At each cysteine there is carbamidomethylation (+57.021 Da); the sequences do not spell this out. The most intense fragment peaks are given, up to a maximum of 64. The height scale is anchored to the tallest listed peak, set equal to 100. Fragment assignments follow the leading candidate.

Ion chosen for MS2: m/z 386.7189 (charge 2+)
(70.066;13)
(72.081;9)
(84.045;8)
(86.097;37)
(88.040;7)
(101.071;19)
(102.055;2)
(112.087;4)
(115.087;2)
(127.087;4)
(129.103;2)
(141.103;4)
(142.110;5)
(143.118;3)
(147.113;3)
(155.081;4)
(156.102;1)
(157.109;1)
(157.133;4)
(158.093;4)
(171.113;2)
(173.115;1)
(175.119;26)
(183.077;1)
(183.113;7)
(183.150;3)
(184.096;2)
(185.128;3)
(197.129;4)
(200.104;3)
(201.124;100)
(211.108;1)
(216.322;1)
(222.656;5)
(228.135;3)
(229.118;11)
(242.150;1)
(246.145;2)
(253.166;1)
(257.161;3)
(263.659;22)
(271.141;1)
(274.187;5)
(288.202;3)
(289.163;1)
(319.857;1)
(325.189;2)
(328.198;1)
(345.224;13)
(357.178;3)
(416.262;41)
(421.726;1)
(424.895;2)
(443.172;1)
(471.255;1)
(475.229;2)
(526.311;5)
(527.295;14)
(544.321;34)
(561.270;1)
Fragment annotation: {"175.119": "y1 +R", "274.187": "y2 +V", "345.224": "y3 +A", "416.262": "y4 +A", "544.321": "y5 +Q", "229.118": "b2 +DL", "357.178": "b3 +Q", "157.109": "y1-H2O", "158.093": "y1-NH3", "257.161": "y2-NH3", "328.198": "y3-NH3", "527.295": "y5-NH3", "211.108": "b2-H2O", "88.040": "a1", "201.124": "a2", "143.118": "internal AV-CO", "171.113": "internal AV", "200.104": "internal QA", "242.150": "internal LQ", "271.141": "internal QAA", "72.081": "immonium V", "84.045": "immonium Q-NH3", "86.097": "immonium L/I", "101.071": "immonium Q", "112.087": "immonium R-NH3"}
Hits:
#1 DLQAAVR - 0.99
PTMs: none
Chemical formula: C32H57N11O11
Precursor error: -0.8 ppm
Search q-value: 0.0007
Source protein: Phosphohexose mutases (manB, Q0RR89)
Organism: Frankia alni
Order not shown by the fragments: D1-L2

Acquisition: The material is from Frankia alni ACN14a. Sample details: strain: ACN14a. Cleavage enzyme: trypsin. Acquisition was done on Q Exactive.